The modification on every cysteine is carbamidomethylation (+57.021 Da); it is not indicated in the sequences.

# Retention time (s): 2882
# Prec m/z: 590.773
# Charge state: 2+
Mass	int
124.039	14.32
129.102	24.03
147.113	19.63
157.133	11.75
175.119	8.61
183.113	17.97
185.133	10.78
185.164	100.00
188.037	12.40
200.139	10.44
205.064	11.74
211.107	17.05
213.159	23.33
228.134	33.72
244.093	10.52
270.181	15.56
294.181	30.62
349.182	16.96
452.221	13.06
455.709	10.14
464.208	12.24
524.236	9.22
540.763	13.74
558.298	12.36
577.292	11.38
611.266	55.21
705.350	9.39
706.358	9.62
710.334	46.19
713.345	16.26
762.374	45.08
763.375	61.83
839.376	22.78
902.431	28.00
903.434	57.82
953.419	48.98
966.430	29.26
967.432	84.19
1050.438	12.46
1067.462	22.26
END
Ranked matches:
1) LNNEVSDDFK | 90%
PTMs: none; Neutral mass: 1179.531 Da; Residues the ladder does not order: none
Marked peaks: [(147.113, "y1 +K"), (294.181, "y2 +F"), (524.236, "y4 +DD"), (611.266, "y5 +S"), (710.334, "y6 +V"), (839.376, "y7 +E"), (953.419, "y8 +N"), (1067.462, "y9 +N"), (228.134, "b2 +LN"), (129.102, "y1-H2O"), (1050.438, "y9-NH3"), (211.107, "b2-NH3"), (200.139, "a2")]
Another precursor seems to contribute: VIGM[+15.9949]GGALDSSR [z=2] - y1 175.119, b2 213.159, b3 270.181, y3 349.182, y4 464.208, y5 577.292, y7 705.350, y8 762.374, y10 966.430

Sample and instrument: The digesting enzyme was trypsin. The instrument in this experiment was Orbitrap Exploris 480; ions were fragmented by HCD.